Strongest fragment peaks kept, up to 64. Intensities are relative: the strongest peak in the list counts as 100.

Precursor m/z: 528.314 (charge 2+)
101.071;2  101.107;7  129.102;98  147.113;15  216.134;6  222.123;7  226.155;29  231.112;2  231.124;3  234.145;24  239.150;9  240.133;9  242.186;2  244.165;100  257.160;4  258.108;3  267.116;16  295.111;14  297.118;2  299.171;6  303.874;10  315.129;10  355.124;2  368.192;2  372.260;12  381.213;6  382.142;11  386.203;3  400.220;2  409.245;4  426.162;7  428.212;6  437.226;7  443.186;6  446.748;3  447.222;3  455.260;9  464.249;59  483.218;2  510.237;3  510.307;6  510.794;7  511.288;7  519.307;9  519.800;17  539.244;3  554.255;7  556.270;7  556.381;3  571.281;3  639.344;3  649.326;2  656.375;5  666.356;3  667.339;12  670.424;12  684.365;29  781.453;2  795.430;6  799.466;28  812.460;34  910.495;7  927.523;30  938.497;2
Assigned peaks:
147.11	y1
244.17	y2
372.26	y3
556.38	y5
670.42	y6
799.47	y7
927.52	y8
257.16	b2
386.20	b3
571.28	b5
684.37	b6
812.46	b7
455.26	b8++
129.10	y1-H2O
226.16	y2-H2O
781.45	y7-H2O
910.50	y8-NH3
239.15	b2-H2O
240.13	b2-NH3
368.19	b3-H2O
483.22	b4-NH3
554.26	b5-NH3
666.36	b6-H2O
667.34	b6-NH3
795.43	b7-NH3
446.75	b8-NH3++
101.11	a1
656.38	a6
519.31	precursor-H2O++
519.80	precursor-NH3++
242.19	LK internal
258.11	QE internal
297.12	ENA-H2O internal
299.17	NAL internal
315.13	ENA internal
428.21	ENAL internal
443.19	QENA internal
101.07	imm Q
ID: KQENALKPK (prob. 99%)
Mods: none; Intensity explained: 71%; Backbone bonds with an ion: 8 of 8; Source protein: Large ribosomal subunit protein mL52 (MRPL52, Q86TS9); Location: 104-112; Taxon: Homo sapiens; Precursor neutral mass: 1054.613 Da; Order taken from the database: none

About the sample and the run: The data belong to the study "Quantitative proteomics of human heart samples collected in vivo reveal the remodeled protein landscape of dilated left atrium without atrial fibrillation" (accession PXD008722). Sampled organism(s): Homo sapiens. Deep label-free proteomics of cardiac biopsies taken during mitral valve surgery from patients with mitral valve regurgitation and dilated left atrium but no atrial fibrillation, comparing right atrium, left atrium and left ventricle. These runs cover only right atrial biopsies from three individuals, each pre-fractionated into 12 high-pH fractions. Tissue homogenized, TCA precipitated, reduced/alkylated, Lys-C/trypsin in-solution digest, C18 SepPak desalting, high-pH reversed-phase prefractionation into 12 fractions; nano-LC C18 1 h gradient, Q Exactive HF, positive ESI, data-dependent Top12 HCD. Digestion was done with trypsin. Ion dissociation was performed by HCD.